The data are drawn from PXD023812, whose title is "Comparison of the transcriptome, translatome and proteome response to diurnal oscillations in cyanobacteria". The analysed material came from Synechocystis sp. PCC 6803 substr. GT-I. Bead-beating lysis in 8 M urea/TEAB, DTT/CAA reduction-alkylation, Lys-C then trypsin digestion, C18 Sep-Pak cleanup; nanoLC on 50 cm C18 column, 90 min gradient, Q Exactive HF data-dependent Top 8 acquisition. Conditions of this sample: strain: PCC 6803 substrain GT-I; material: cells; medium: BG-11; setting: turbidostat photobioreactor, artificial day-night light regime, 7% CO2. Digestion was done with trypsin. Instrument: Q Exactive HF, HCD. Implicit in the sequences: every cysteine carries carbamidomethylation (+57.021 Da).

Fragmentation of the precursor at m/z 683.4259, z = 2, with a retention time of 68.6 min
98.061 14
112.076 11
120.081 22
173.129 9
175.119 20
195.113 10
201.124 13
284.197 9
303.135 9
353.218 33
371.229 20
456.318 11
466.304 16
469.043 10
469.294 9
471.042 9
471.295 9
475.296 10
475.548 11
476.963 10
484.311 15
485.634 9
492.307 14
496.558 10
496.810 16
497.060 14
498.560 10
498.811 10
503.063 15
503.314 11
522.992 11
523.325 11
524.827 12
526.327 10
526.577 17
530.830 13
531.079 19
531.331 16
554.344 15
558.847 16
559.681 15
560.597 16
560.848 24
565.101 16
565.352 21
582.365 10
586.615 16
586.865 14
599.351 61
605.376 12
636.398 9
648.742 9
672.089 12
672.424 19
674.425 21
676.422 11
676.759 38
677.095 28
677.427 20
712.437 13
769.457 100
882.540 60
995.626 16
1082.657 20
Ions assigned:
175.119 y1 +R
599.351 y5
712.437 y6 +I
769.457 y7 +G
882.540 y8 +L
995.626 y9 +L
1082.657 y10 +S
284.197 b3 +LGL
371.229 b4 +S
484.311 b5 +L
353.218 b4-H2O
466.304 b5-H2O
456.318 a5
674.425 prec-H2O^2
Candidate sequences:
* LGLSLLGIPVLDR: 99%
Modified residues: none
Precursor error: -1.4 ppm
Backbone bonds with an ion: 7 of 12
Organism: Synechocystis sp.
Residues the ladder does not order: L1-L3, P9-D12